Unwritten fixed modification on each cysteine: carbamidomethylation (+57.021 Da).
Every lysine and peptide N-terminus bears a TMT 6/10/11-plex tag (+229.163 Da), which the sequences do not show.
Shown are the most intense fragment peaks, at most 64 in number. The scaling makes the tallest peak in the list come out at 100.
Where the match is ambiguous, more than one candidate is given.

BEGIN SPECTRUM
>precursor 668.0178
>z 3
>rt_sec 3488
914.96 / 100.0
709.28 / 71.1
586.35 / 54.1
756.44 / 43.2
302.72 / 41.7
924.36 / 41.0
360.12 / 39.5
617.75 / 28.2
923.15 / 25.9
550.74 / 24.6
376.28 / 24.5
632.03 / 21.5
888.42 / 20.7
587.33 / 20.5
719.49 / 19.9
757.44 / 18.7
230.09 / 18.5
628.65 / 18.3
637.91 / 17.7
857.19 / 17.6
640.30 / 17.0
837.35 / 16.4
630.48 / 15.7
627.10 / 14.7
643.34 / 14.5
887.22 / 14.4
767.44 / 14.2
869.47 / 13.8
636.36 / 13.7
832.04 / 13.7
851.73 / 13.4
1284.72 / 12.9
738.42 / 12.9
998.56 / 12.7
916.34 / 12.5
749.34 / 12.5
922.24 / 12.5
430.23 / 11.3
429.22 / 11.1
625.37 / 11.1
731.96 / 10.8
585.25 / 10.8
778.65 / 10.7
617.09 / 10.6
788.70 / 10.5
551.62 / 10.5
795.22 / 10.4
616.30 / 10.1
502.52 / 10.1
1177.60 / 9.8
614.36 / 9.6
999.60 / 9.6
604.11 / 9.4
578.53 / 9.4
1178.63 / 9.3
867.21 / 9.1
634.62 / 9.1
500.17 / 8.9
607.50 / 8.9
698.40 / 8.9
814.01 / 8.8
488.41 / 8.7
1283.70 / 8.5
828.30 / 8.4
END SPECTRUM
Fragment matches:
- 302.72: y8^3 or y5^2
- 360.12: y6^2
- 429.22: y3-NH3
- 500.17: b8^2 or y4-NH3
- 586.35: b4
- 587.33: b4 M+1
- 625.37: b5-H2O
- 643.34: b5
- 709.28: y13^2
- 719.49: y6
- 738.42: b6-H2O
- 756.44: b6
- 757.44: b6 M+1
- 795.22: y15^2
- 851.73: y16^2
- 857.19: b15^2
- 869.47: b7
- 914.96: b16^2
- 998.56: b8
- 999.60: b8 M+1
- 1283.70: b11
Candidate: ALGDGLLEVADDSARDR
Reliability: 0.99
Mods: only the fixed ones
Molecular formula: C80[13C]4H141N24[15N]O31
Share of listed intensity explained: 47%
Bond coverage: 10 of 16
Protein match: Uncharacterized protein (PCAL00307_LOCUS21098, A0A7S4A769)
Neutral mass: 2001.032 Da

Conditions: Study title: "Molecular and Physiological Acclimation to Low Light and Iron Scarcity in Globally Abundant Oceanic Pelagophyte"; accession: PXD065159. Sampled organism(s): Pelagomonas calceolata. Sample details: strain: CCMP1756; material: cells; medium: Aquil synthetic seawater; mixed conditions: iron replete, deplete and resupply at high and low light, day and night, plus pooled reference; fraction: 3. Enzymatic digestion was performed using trypsin. The instrument was LTQ Orbitrap Velos, and the fragmentation method was CID. MS2 resolution: low (0.5 m/z tolerance).